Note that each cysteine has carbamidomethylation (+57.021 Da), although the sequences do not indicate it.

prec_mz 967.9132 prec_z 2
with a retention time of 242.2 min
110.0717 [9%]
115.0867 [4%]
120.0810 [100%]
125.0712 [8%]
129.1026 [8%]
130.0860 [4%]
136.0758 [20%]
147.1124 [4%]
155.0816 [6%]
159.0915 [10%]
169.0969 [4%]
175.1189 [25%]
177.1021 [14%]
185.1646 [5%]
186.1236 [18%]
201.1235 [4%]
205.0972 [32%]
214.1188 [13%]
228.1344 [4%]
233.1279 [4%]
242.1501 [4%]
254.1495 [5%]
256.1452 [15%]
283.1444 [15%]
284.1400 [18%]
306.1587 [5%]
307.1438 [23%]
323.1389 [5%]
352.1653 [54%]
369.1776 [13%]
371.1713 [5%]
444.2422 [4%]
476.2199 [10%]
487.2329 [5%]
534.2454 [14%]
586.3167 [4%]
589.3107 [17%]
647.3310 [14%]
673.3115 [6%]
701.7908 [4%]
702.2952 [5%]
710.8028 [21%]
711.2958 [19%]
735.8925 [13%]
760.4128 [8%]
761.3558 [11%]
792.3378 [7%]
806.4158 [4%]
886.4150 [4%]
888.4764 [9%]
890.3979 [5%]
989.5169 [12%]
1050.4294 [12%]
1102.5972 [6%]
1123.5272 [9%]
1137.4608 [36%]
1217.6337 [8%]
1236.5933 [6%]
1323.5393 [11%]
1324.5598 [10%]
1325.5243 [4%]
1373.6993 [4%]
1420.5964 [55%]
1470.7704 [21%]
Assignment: GFFYPWSCEGDIWDR
Match confidence: 0.99
Theoretical neutral mass: 1933.8094 Da; Precursor error: +1.3 ppm; Backbone bonds with an ion: 11 of 14; From protein: Transmembrane protein 190 (TMEM190, Q8WZ59); Position in protein: 26-40; Protein's organism: Homo sapiens; Neutral mass: 1933.812 Da; Order not fixed by the main ion series: G1-F2, G10-D11, W13-D14
Peak annotations: 175.1189 y1, 476.2199 y3, 589.3107 y4, 761.3558 y6, 890.3979 y7, 1050.4294 y8, 1137.4608 y9, 1323.5393 y10, 1420.5964 y11, 710.8028 y11++, 792.3378 y12++, 205.0972 b2, 352.1653 b3, 701.7908 y11-H2O++, 702.2952 y11-NH3++, 177.1021 a2, 256.1452 internal-PW-CO, 284.1400 internal-PW, 371.1713 internal-PWS, 120.0810 F immonium, 136.0758 Y immonium, 159.0915 W immonium

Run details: Species sampled: Homo sapiens. The sample: material: ejaculated spermatozoa. Frag. method: HCD.